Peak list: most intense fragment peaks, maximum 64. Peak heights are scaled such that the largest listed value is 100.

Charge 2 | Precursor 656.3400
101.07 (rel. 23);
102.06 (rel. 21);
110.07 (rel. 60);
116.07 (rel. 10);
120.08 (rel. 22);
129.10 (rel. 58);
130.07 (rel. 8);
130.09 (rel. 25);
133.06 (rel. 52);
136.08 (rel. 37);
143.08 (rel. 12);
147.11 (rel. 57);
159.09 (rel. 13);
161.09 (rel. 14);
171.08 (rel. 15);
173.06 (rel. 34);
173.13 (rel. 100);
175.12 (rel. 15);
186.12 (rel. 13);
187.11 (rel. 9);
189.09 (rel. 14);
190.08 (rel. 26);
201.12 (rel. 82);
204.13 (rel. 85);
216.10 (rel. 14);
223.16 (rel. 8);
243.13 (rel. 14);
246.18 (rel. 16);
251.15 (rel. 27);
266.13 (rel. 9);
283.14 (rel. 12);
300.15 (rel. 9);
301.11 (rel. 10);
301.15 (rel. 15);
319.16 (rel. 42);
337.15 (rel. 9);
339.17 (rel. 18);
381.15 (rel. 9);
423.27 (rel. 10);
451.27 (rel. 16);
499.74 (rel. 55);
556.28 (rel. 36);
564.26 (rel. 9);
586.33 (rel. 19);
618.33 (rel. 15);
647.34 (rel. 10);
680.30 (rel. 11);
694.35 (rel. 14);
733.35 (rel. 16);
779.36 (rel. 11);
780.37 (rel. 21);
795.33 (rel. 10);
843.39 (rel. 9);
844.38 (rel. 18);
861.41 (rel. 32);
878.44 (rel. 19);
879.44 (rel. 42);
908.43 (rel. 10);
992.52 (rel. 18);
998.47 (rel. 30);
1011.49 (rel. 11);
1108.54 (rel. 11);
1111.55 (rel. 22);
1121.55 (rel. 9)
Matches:
1) TVLHQDWLN[Deamidated]GK, very strong
Molecular formula: C59H90N16O18
Matched intensity: 65%
Observed mass: 1310.665 Da
Order not shown by the fragments: T1-V2, W7-L8
Fragment annotation: 173.13 a2, 204.13 y2, 201.12 b2, 110.07 Imm-H, 129.10 y1-18, 147.11 y1, 499.74 y8^2, 319.16 y3, 556.28 y9^2, 173.06 internal N[Deamidated]G, 861.41 y7, 998.47 y8, 251.15 internal LH, 130.09 y1-17, 101.07 Imm-Q, 1111.55 y9, 339.17 b6-17^2, 844.38 y7-17, 733.35 y6, 451.27 b4, 618.33 y5, 301.15 y5-17^2, 694.35 b6, 186.12 y2-18, 159.09 Imm-W, 1108.54 b9, 647.34 prec-18^2, 423.27 a4, 266.13 internal HQ, 187.11 y2-17, 843.39 y7-18, 223.16 internal LH-28

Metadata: The origin of the sample is Homo sapiens. Spectra were acquired by HCD fragmentation.